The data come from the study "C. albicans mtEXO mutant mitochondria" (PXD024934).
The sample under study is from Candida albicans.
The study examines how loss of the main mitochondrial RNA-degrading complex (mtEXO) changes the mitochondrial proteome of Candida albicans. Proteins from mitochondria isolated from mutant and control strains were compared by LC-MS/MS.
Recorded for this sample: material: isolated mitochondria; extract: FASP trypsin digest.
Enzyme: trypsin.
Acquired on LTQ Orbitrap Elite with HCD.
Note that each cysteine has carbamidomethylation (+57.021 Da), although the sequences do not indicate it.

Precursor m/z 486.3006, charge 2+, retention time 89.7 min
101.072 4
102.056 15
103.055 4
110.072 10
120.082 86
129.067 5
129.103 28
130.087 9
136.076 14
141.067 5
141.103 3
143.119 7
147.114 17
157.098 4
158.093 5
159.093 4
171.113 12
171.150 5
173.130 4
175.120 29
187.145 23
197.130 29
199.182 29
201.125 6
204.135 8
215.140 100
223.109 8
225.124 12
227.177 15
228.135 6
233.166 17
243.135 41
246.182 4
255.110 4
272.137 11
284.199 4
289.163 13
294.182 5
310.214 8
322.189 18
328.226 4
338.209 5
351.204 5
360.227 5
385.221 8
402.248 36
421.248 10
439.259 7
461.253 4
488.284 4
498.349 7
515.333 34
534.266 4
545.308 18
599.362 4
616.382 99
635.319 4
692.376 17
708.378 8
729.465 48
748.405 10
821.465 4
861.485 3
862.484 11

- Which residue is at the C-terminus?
  The residue is arginine (R).

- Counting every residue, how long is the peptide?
  Residues: 8.

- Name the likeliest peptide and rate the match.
  ELITLLNR - 99%

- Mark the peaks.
  a2 = 215.140, y5 = 616.382, y6 = 729.465, b2 = 243.135, y3 = 402.248, y4 = 515.333, LI-CO internal = 199.182, y1 = 175.120, LI internal = 227.177, a1 = 102.056, y2 = 289.163, b2-H2O = 225.124, y2-NH3 = 272.137, y3-NH3 = 385.221, b4-H2O = 439.259, LN internal = 228.135, y1-NH3 = 158.093, b3-H2O = 338.209, a3 = 328.226

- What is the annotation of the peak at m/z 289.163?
  The identity of the m/z 289.163 peak is y2: the last 2 residues (NR), charge 1+.

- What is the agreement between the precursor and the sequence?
  The error is +5.7 ppm, given a calculated m/z of 486.2978.